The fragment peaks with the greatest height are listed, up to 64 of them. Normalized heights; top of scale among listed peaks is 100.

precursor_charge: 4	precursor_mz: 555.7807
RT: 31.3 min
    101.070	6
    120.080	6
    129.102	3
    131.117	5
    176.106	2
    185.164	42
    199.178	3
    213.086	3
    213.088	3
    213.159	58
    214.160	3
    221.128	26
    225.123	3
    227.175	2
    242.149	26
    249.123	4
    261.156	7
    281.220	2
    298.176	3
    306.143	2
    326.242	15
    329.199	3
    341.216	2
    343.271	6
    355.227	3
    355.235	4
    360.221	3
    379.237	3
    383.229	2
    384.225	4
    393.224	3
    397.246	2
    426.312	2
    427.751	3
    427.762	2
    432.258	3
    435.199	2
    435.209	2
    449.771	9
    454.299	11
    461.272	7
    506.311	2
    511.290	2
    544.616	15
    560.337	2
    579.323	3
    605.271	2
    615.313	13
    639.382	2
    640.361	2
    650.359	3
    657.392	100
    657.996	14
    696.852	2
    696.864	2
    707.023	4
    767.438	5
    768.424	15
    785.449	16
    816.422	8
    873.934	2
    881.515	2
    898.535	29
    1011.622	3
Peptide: TFGAPDPHRPHEDIAFSVAR
Estimated confidence: fairly confident
Modified residues: none | Molecular formula: C99H146N30O29 | Monoisotopic mass: 2219.0872 Da | Error: +2.9 ppm | Backbone bonds with an ion: 9 of 19 | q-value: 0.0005 | Measured neutral mass: 2219.094 Da | Residues whose order the peaks leave open: P7-I14, S17-R20
Fragment annotation: 432.258 (y4+), 579.323 (y5+), 650.359 (y6+), 816.422 (y14++), 544.616 (y14+++), 873.934 (y15++), 615.313 (y16+++), 657.996 (y18+++), 707.023 (y19+++), 249.123 (b2+), 306.143 (b3+), 221.128 (a2+), 120.080 (immonium F)
Further peaks fit a co-eluting peptide: VLLQPVTVNK (2+, m/z 555.85): 213.159 (b2+), 261.156 (y2+), 326.242 (b3+), 360.221 (y3+), 454.299 (b4+), 461.272 (y4+), 560.337 (y5+), 657.392 (y6+), 785.449 (y7+), 898.535 (y8+), 1011.622 (y9+)

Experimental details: In terms of species, the sample is from Vitis vinifera. Sample details: material: leaf apoplastic fluid; extract: apoplastic proteins, methanol/ammonium acetate precipitated, in-gel trypsin digest. Digestion enzyme: trypsin. Instrument | TripleTOF 6600.